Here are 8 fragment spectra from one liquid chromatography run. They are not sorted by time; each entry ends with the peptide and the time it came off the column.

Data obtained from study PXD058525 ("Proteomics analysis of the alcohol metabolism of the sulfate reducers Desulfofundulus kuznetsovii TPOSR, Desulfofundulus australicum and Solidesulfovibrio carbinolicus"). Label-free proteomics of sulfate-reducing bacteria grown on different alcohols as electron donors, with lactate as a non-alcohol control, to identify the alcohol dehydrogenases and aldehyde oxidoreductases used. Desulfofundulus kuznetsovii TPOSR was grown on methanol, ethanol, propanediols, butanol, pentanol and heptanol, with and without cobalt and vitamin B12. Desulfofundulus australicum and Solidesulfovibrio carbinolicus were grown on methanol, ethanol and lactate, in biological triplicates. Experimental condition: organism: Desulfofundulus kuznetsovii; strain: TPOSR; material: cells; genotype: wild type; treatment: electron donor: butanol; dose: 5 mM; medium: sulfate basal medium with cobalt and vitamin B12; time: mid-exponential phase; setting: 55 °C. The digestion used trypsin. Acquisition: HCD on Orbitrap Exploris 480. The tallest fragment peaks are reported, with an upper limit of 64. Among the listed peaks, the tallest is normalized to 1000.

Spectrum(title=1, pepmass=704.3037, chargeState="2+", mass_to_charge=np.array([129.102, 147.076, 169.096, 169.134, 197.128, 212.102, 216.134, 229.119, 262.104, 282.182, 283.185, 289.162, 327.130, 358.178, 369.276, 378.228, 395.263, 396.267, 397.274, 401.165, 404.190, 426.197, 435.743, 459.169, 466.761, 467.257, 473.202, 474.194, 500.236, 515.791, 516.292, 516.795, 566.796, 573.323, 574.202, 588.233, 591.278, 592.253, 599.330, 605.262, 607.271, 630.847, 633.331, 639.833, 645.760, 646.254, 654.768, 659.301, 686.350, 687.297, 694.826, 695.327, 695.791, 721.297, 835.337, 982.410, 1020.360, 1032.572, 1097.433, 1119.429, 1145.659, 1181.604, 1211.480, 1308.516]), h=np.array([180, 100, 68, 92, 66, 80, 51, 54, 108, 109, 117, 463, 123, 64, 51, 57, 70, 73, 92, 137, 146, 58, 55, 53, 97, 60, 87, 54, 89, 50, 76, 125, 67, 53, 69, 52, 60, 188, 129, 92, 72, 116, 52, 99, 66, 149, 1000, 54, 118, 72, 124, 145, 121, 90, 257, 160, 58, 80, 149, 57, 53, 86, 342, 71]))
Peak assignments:
* 289.162 = y2 +NR
* 404.190 = y3 +N[Deamidated]
* 592.253 = y5 +GM
* 721.297 = y6 +E
* 835.337 = y7 +N
* 982.410 = y8 +F
* 1097.433 = y9 +D
* 1211.480 = y10 +N
* 1308.516 = y11 +P
* 654.768 = y11^2
* 197.128 = b2 +VP
* 426.197 = b4 +ND
* 687.297 = b6 +FN
* 1119.429 = b10
* 645.760 = y11-H2O^2
* 646.254 = y11-NH3^2
* 169.134 = a2
* 695.791 = parent-NH3^2
* 212.102 = internal PN
* 327.130 = internal PND
Leading candidate: VPNDFNEGMN[Deamidated]NR
Estimated probability: 0.98
Elution time: 13.8 minutes

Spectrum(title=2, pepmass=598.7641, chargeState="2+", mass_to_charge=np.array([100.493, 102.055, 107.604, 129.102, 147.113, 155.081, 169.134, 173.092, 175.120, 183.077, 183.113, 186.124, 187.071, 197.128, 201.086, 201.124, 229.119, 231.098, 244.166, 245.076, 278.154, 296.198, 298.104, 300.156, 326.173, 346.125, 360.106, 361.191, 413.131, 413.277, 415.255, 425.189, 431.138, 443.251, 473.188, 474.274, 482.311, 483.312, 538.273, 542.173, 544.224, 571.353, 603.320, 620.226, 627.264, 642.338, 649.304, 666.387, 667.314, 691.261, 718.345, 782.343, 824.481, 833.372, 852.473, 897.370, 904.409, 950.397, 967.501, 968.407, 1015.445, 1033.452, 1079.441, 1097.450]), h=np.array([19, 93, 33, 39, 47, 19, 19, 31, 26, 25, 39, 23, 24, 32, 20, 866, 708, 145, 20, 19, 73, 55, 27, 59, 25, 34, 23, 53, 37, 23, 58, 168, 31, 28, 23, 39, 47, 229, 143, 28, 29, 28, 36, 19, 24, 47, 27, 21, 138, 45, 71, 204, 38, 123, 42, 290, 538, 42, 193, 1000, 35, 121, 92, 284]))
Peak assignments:
* 147.113 = y1 +K
* 278.154 = y2 +M
* 425.189 = y3 +M[Oxidation]
* 538.273 = y4 +L
* 667.314 = y5 +E
* 782.343 = y6 +D
* 897.370 = y7 +D
* 968.407 = y8 +A
* 1097.450 = y9 +E
* 229.119 = b2 +VE
* 300.156 = b3 +A
* 129.102 = y1-H2O
* 361.191 = y3-CH4SO
* 474.274 = y4-CH4SO
* 603.320 = y5-CH4SO
* 649.304 = y5-H2O
* 718.345 = y6-CH4SO
* 833.372 = y7-CH4SO
* 904.409 = y8-CH4SO
* 950.397 = y8-H2O
* 1033.452 = y9-CH4SO
* 1079.441 = y9-H2O
* 201.124 = a2
* 173.092 = internal EA-CO
* 183.077 = internal EA-H2O
* 187.071 = internal AD
* 201.086 = internal EA
* 245.076 = internal DE
* 360.106 = internal DDE
* 431.138 = internal EADD
* 473.188 = internal DDEL
* 102.055 = Imm-E
Leading candidate: VEADDELM[Oxidation]MK
Estimated probability: 0.95
Elution time: 13.7 minutes

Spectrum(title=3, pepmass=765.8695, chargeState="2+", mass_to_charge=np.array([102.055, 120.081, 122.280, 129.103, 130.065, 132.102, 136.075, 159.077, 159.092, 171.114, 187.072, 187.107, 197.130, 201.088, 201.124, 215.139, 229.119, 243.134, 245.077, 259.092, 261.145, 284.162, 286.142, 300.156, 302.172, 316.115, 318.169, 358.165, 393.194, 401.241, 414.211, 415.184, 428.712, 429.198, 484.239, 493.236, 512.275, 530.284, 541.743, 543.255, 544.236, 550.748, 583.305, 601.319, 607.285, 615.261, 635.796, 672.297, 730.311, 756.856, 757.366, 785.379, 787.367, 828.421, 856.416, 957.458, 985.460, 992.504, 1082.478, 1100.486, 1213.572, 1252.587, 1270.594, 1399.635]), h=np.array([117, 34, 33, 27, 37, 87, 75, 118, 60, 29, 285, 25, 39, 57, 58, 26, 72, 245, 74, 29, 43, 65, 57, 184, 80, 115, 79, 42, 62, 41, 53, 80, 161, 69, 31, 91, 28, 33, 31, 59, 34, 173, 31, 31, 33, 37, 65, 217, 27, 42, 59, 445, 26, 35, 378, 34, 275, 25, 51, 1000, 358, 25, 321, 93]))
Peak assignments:
* 132.102 = y1 +L
* 261.145 = y2 +E
* 318.169 = y3 +G
* 414.211 = b3 +REQ
* 543.255 = b4 +E
* 672.297 = b5 +E
* 785.379 = b6 +L
* 393.194 = b6^2
* 856.416 = b7 +A
* 428.712 = b7^2
* 985.460 = b8 +E
* 493.236 = b8^2
* 1100.486 = b9 +D
* 550.748 = b9^2
* 1213.572 = b10 +L
* 607.285 = b10^2
* 1270.594 = b11 +G
* 635.796 = b11^2
* 1399.635 = b12 +E
* 243.134 = y2-H2O
* 300.156 = y3-H2O
* 1082.478 = b9-H2O
* 541.743 = b9-H2O^2
* 1252.587 = b11-H2O
* 828.421 = a7
* 159.077 = internal GE-CO
* 171.114 = internal LG
* 187.072 = internal GE
* 201.088 = internal AE
* 201.124 = internal DL-CO
* 229.119 = internal DL
* 245.077 = internal ED
* 259.092 = internal EE
* 286.142 = internal DLG
* 316.115 = internal AED
* 415.184 = internal EDLG
* 429.198 = internal LAED
* 102.055 = Imm-E
Leading candidate: REQEELAEDLGEL
Estimated probability: 0.99
Elution time: 30.6 minutes

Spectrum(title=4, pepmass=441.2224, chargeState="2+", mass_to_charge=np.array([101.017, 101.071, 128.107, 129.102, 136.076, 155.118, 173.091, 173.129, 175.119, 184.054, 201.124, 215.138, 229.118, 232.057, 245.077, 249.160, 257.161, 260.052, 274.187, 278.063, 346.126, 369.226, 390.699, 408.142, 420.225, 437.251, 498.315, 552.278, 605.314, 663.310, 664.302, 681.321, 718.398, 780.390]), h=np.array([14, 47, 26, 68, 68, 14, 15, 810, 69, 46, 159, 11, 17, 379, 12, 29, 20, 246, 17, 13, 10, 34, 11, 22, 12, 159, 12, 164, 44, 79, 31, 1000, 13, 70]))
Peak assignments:
* 175.119 = y1 +R
* 274.187 = y2 +V
* 437.251 = y3 +Y
* 552.278 = y4 +D
* 681.321 = y5 +E
* 780.390 = y6 +V
* 390.699 = y6^2
* 201.124 = b2 +TV
* 257.161 = y2-NH3
* 420.225 = y3-NH3
* 663.310 = y5-H2O
* 173.129 = a2
* 229.118 = internal VE
* 245.077 = internal ED
* 408.142 = internal EDY
* 136.076 = Imm-Y
Leading candidate: TVEDYVR
Estimated probability: 0.99
Elution time: 11.6 minutes

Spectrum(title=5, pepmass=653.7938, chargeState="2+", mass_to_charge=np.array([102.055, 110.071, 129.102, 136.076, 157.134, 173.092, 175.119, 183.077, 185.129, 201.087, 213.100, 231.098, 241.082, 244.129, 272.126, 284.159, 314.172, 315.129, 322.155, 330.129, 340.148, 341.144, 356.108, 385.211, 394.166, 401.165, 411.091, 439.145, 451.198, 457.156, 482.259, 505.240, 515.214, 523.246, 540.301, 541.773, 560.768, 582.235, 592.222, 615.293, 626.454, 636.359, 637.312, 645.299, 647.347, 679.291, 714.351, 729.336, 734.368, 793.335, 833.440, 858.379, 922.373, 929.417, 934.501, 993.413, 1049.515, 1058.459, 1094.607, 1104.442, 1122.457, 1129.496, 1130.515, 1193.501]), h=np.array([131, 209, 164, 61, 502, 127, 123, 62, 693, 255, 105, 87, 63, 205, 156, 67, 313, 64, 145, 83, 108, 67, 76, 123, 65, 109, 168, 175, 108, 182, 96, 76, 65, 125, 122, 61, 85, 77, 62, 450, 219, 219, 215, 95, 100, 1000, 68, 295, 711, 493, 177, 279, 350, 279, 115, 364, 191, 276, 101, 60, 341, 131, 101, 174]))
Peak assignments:
* 175.119 = y1 +R
* 322.155 = y2 +M[Oxidation]
* 451.198 = y3 +E
* 582.235 = y4 +M
* 679.291 = y5 +P
* 340.148 = y5^2
* 793.335 = y6 +N
* 922.373 = y7 +E
* 993.413 = y8 +A
* 1122.457 = y9 +E
* 1193.501 = y10 +A
* 185.129 = b2 +IA
* 314.172 = b3 +E
* 385.211 = b4 +A
* 615.293 = y5-CH4SO
* 729.336 = y6-CH4SO
* 858.379 = y7-CH4SO
* 929.417 = y8-CH4SO
* 1058.459 = y9-CH4SO
* 1104.442 = y9-H2O
* 1129.496 = y10-CH4SO
* 157.134 = a2
* 173.092 = internal AE-CO
* 183.077 = internal AE-H2O
* 201.087 = internal AE
* 272.126 = internal AEA
* 315.129 = internal AEN
* 330.129 = internal EAE
* 341.144 = internal ENP
* 401.165 = internal AEAE
* 102.055 = Imm-E
Leading candidate: IAEAENPMEM[Oxidation]R
Estimated probability: 0.98
Elution time: 12.0 minutes

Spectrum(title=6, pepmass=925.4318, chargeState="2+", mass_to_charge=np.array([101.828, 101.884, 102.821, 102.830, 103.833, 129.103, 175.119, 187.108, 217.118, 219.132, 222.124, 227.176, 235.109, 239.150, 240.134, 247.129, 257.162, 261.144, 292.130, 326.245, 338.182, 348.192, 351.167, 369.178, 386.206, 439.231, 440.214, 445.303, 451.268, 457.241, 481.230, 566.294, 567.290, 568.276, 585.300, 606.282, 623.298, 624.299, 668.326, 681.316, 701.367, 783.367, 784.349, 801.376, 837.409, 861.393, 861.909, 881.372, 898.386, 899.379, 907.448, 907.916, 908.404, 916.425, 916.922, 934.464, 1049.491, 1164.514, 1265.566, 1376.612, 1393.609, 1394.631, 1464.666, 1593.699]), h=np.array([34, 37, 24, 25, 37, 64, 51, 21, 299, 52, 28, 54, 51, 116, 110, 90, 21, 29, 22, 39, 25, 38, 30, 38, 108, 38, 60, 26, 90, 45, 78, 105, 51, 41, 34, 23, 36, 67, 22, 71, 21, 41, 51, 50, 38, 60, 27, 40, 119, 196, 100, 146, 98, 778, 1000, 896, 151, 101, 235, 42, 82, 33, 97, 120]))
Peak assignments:
* 175.119 = y1 +R
* 338.182 = y2 +Y
* 451.268 = y3 +I
* 566.294 = y4 +D
* 681.316 = y5 +D
* 837.409 = y7 +GV
* 934.464 = y8 +P
* 1049.491 = y9 +D
* 1164.514 = y10 +D
* 1265.566 = y11 +T
* 1393.609 = y12 +Q
* 1464.666 = y13 +A
* 1593.699 = y14 +E
* 861.393 = y15^2 +K
* 257.162 = b2 +QK
* 386.206 = b3 +E
* 457.241 = b4 +A
* 585.300 = b5 +Q
* 801.376 = b7 +TD
* 1376.612 = y12-NH3
* 239.150 = b2-H2O
* 240.134 = b2-NH3
* 369.178 = b3-NH3
* 439.231 = b4-H2O
* 440.214 = b4-NH3
* 567.290 = b5-H2O
* 568.276 = b5-NH3
* 668.326 = b6-H2O
* 783.367 = b7-H2O
* 784.349 = b7-NH3
* 898.386 = b8-H2O
* 899.379 = b8-NH3
* 916.425 = parent-H2O^2
* 916.922 = parent-NH3^2
Leading candidate: QKEAQTDDPGVDDIYR
Estimated probability: 0.99
Elution time: 13.4 minutes

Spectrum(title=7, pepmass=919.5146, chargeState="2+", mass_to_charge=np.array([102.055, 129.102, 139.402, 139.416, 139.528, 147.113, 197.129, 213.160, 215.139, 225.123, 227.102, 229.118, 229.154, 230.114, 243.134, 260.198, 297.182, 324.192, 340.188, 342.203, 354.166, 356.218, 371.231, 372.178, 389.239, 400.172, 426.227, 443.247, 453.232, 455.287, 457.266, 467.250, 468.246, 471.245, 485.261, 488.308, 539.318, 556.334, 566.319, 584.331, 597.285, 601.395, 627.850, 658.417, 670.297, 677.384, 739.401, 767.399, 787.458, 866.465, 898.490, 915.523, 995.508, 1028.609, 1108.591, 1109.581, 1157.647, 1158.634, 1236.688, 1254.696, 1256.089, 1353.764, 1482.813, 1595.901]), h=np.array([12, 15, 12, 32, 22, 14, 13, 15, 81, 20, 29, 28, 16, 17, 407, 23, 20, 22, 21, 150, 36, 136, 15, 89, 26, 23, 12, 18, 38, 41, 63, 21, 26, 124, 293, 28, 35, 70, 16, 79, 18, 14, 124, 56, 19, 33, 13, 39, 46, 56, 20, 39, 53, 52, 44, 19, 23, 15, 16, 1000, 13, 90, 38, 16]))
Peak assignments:
* 147.113 = y1 +K
* 260.198 = y2 +L
* 389.239 = y3 +E
* 488.308 = y4 +V
* 601.395 = y5 +L
* 658.417 = y6 +G
* 787.458 = y7 +E
* 915.523 = y8 +Q
* 1028.609 = y9 +L
* 1157.647 = y10 +E
* 1254.696 = y11 +P
* 627.850 = y11^2
* 1353.764 = y12 +V
* 677.384 = y12^2
* 1482.813 = y13 +E
* 1595.901 = y14 +L
* 243.134 = b2 +LE
* 356.218 = b3 +L
* 485.261 = b4 +E
* 584.331 = b5 +V
* 129.102 = y1-H2O
* 371.231 = y3-H2O
* 898.490 = y8-NH3
* 1236.688 = y11-H2O
* 225.123 = b2-H2O
* 467.250 = b4-H2O
* 566.319 = b5-H2O
* 215.139 = a2
* 457.266 = a4
* 556.334 = a5
* 197.129 = internal VP
* 213.160 = internal LV
* 227.102 = internal PE
* 229.118 = internal EV
* 324.192 = internal LEV-H2O
* 340.188 = internal PEL
* 342.203 = internal LEV
* 354.166 = internal ELE-H2O
* 372.178 = internal ELE
* 455.287 = internal LVEL
* 468.246 = internal PELQ
* 471.245 = internal ELEV
* 597.285 = internal PELQE
* 102.055 = Imm-E
Leading candidate: LELEVPELQEGLVELK
Estimated probability: 0.99
Elution time: 41.9 minutes

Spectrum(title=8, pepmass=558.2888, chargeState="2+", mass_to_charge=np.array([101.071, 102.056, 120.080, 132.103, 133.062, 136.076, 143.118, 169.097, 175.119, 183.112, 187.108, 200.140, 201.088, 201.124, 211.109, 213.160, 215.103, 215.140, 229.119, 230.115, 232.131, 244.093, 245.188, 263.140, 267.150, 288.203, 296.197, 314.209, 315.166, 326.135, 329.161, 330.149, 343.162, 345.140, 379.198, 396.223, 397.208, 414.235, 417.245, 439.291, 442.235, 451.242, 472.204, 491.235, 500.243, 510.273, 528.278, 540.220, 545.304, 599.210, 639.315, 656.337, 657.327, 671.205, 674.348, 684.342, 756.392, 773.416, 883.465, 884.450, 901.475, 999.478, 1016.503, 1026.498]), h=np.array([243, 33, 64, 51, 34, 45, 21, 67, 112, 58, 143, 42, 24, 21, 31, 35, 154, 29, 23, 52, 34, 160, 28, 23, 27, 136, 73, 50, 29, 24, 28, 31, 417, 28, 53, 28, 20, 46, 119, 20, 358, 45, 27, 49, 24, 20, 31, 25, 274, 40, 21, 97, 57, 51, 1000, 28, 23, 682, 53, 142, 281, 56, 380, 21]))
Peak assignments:
* 175.119 = y1 +R
* 288.203 = y2 +L
* 417.245 = y3 +E
* 545.304 = y4 +Q
* 674.348 = y5 +E
* 773.416 = y6 +V
* 901.475 = y7 +Q
* 451.242 = y7^2
* 1016.503 = y8 +D
* 215.103 = b2 +VD
* 343.162 = b3 +Q
* 442.235 = b4 +V
* 528.278 = y4-NH3
* 656.337 = y5-H2O
* 657.327 = y5-NH3
* 329.161 = y5-NH3^2
* 756.392 = y6-NH3
* 883.465 = y7-H2O
* 884.450 = y7-NH3
* 999.478 = y8-NH3
* 500.243 = y8-NH3^2
* 326.135 = b3-NH3
* 187.108 = a2
* 315.166 = a3
* 414.235 = a4
* 201.124 = internal VE-CO
* 211.109 = internal VE-H2O
* 229.119 = internal VE
* 244.093 = internal DQ
* 472.204 = internal DQVE
* 101.071 = Imm-Q
* 102.056 = Imm-E
Leading candidate: VDQVEQELR
Estimated probability: 0.99
Elution time: 34.2 minutes